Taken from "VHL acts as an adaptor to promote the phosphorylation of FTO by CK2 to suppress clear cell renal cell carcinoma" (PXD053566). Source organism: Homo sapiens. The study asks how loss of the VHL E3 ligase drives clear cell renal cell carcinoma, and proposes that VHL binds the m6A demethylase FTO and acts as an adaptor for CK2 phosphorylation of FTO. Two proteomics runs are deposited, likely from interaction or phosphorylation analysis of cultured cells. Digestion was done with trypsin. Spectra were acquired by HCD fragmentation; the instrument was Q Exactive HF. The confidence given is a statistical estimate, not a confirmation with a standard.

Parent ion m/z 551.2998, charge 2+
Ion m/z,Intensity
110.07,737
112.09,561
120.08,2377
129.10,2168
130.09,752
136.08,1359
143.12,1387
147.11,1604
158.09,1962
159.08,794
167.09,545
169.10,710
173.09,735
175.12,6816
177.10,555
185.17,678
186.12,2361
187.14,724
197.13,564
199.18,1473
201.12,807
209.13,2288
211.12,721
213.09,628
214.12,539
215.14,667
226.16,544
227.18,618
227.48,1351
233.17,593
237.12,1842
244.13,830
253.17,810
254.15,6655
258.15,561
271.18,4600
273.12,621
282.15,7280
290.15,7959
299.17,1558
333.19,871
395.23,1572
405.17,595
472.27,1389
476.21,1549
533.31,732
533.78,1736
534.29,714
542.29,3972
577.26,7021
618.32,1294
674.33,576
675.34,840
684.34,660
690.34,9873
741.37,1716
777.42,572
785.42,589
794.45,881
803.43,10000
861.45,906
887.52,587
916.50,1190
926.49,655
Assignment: [+57.0215]-QLLLTADDR
Match confidence: moderate, 70%
Next best: other - very weak, 30%
Neutral mass: 1100.585 Da
Matched peaks: y1 175.12; y2 290.15; y3 405.17; y4 476.21; y5 577.26; y6 690.34; y7 803.43; y8 916.50; b2 299.17; y2-NH3 273.12; y7-H2O 785.42; b2-NH3 282.15; b3-NH3 395.23; b7-H2O 794.45; a1 158.09; a2 271.18; precursor-H2O^2 542.29; int. TA 173.09; int. LT-CO 187.14; int. LT-H2O 197.13; int. LL-CO 199.18; int. LT 215.14; int. LL 227.18; imm. R-NH3 112.09